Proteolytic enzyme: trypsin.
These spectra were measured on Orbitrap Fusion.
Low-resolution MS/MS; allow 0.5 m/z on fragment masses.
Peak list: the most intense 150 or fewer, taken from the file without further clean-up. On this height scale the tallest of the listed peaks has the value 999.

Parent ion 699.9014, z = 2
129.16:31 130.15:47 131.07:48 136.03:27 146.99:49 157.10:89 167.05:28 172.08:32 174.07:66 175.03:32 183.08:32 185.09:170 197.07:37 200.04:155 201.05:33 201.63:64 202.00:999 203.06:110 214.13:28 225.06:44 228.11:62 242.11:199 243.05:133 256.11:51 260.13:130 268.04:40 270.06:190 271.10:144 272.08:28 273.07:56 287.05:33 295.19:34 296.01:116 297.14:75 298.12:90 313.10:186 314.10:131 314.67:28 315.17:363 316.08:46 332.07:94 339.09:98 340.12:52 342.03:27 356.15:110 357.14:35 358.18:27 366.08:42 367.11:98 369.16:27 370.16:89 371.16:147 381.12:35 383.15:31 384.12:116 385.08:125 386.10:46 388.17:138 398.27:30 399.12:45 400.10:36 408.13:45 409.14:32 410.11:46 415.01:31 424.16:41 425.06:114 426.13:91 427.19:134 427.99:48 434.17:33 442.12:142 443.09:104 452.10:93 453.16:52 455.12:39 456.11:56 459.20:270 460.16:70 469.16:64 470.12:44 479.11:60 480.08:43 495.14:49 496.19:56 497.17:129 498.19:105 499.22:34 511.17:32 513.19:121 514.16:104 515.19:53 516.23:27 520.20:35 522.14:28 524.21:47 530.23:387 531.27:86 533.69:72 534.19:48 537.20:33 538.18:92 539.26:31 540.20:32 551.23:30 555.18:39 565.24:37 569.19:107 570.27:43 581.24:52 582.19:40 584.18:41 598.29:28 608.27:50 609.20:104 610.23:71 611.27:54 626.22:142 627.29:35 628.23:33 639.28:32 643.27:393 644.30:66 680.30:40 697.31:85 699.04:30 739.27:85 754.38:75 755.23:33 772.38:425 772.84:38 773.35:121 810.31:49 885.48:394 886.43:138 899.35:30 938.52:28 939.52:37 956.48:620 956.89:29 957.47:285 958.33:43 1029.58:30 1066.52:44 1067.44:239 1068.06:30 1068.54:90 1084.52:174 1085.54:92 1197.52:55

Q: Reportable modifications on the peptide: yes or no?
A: No.

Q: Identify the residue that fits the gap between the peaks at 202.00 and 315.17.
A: The gap comes to 113.17. The residue that fits is leucine or isoleucine (L/I), residue mass 113.08.

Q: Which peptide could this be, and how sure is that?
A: SNLQALEIAAQLK
Confidence in the match: 99%

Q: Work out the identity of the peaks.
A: 146.99 y1, 174.07 a2, 202.00 b2, 242.11 y2-18, 260.13 y2, 287.05 a3, 298.12 b3-17, 315.17 b3, 370.16 y3-18, 371.16 y3-17, 388.17 y3, 425.06 b4-18, 459.20 y4, 460.16 y4 13C, 496.19 b5-18, 497.17 b5-17, 513.19 y5-17, 514.16 b5, 530.23 y5, 531.27 y5 13C, 609.20 b6-18, 643.27 y6, 644.30 y6 13C, 739.27 b7-17, 754.38 y7-18, 755.23 y7-18 13C, 772.38 y7, 885.48 y8, 886.43 y8 13C, 938.52 y9-18, 939.52 y9-17, 956.48 y9, 1066.52 y10-18, 1084.52 y10, 1085.54 y10 13C